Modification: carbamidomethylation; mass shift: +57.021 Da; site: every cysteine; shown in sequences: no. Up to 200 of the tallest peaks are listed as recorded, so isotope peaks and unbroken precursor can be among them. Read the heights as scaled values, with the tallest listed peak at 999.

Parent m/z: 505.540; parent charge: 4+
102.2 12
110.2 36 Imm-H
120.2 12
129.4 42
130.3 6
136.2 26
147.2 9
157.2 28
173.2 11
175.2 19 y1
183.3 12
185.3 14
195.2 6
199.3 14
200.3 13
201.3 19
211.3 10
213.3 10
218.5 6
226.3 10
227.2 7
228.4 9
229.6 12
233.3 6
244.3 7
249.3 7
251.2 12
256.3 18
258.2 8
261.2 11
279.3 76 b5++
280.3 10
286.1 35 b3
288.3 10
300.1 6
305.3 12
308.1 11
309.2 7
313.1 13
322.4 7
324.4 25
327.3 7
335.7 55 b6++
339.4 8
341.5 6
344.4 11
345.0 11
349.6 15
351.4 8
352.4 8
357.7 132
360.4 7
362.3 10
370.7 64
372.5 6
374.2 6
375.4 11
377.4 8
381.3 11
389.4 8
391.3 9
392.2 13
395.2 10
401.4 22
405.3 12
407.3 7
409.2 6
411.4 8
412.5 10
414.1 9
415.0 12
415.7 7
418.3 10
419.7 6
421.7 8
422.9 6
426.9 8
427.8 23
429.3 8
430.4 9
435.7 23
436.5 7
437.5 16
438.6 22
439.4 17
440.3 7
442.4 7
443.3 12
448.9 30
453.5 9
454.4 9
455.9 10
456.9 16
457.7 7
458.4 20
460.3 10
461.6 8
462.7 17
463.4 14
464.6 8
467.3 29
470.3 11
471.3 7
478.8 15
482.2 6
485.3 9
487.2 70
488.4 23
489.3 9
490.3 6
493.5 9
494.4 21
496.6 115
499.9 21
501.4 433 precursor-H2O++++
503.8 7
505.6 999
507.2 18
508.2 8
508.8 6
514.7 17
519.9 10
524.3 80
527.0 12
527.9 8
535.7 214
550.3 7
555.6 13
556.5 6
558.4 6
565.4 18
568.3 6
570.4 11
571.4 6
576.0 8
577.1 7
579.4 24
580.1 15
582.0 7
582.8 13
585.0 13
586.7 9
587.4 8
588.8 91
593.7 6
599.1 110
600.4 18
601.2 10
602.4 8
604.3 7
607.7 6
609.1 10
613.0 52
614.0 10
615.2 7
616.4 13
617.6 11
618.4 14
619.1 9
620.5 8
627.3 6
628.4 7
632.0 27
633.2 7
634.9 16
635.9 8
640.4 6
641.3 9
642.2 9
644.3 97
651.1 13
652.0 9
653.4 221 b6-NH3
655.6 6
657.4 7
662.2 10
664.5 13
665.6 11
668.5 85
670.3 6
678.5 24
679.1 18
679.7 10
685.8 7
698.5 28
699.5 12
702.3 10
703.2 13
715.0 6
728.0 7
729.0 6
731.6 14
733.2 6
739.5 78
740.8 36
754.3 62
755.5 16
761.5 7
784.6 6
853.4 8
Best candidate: SPTN(deam)RLLLHFQSPRVPR - 0.45 / QVKPYVEEGLHPQIIIR - 0.15

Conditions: The study's record names Homo sapiens and Mus musculus. Recorded for this sample: genotype: Abca4-/-Rdh8-/- double knockout; material: retina. The protease here was trypsin. Fragmentation: HCD; instrument: Orbitrap Fusion Lumos. Low-resolution MS/MS; allow 0.5 m/z on fragment masses.